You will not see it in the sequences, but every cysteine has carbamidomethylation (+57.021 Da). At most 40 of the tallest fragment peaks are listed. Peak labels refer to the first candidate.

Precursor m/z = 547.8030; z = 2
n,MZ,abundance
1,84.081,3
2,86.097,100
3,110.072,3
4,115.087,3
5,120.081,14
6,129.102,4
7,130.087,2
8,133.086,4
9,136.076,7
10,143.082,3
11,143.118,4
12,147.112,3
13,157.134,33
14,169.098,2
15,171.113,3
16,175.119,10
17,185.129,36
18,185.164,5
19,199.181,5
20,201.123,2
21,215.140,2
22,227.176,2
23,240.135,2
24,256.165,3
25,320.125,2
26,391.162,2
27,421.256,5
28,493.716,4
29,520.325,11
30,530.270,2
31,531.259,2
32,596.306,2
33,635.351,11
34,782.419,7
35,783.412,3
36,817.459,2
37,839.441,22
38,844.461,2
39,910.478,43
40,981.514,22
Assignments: imm(L/I) 86.097, internal AA-CO 115.087, imm(F) 120.081, internal AA 143.082, a2 157.134, y1 175.119, b2 185.129, b3 256.165, internal GFD 320.125, internal AGFD 391.162, y3 421.256, y4 520.325, y5 635.351, y6 782.419, y7 839.441, y8 910.478, y9 981.514
Best hit: IAAGFDVFVR (firm)
Chemical formula: C52H79N13O13
Calculated monoisotopic mass: 1093.5920 Da
Mass error: -0.5 ppm
Explained intensity: 83%
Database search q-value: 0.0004
Protein: Outer membrane protein assembly factor BamA (bamA, A0ABX6EGE8)
Position in protein: 419-428
Observed mass: 1093.591 Da

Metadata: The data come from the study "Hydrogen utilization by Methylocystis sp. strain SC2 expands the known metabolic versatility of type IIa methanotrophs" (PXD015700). Source species: Methylocystis hydrogenophila. Recorded for this sample: strain: SC2; material: cells. enzyme=trypsin. Instrument used: Q Exactive.